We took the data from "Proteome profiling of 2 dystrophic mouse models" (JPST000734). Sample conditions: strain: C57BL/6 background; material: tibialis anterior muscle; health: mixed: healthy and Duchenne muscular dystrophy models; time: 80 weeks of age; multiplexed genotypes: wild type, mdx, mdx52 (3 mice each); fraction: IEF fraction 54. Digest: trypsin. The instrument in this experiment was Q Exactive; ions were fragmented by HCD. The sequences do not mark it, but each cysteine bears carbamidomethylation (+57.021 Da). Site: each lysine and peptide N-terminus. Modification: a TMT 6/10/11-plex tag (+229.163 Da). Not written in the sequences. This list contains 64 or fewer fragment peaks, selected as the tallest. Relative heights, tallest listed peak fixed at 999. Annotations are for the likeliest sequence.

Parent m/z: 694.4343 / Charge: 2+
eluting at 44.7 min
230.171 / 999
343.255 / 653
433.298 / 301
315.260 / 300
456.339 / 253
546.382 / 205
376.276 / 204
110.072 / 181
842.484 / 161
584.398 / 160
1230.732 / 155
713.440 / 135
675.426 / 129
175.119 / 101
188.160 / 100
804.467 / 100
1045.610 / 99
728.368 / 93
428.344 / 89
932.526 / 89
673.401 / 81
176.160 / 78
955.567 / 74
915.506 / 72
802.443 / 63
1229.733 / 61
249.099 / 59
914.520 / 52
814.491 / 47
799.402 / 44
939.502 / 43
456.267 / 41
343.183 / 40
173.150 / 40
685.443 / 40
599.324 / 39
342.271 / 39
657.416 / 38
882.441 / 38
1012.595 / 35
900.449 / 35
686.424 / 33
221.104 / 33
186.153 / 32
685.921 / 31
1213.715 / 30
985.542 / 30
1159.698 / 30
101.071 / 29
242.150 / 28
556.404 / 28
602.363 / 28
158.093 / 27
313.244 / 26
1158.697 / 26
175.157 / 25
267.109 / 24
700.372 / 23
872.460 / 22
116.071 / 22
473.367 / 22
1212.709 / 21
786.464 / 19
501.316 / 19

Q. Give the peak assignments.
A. 376.276 [y1 +K]; 433.298 [y2 +G]; 546.382 [y3 +L]; 675.426 [y4 +E]; 804.467 [y5 +E]; 932.526 [y6 +Q]; 1045.610 [y7 +I]; 343.255 [b1 +L]; 456.339 [b2 +I]; 584.398 [b3 +Q]; 713.440 [b4 +E]; 842.484 [b5 +E]; 955.567 [b6 +L]; 1012.595 [b7 +G]; 657.416 [y4-H2O]; 786.464 [y5-H2O]; 914.520 [y6-H2O]; 915.506 [y6-NH3]; 315.260 [a1]; 428.344 [a2]; 556.404 [a3]; 685.443 [a4]; 814.491 [a5]; 685.921 [prec-NH3++]; 242.150 [IQ internal]; 101.071 [Imm-Q]; 230.171 [whole tag]; 686.424 [prec-NH3++ isotope]

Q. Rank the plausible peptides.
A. {"LIQEELGK": "high"}

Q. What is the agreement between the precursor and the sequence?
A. The calculated m/z is 694.4317, so the error is +3.8 ppm.

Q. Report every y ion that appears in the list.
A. y1, y2, y3, y4, y5, y6 and y7.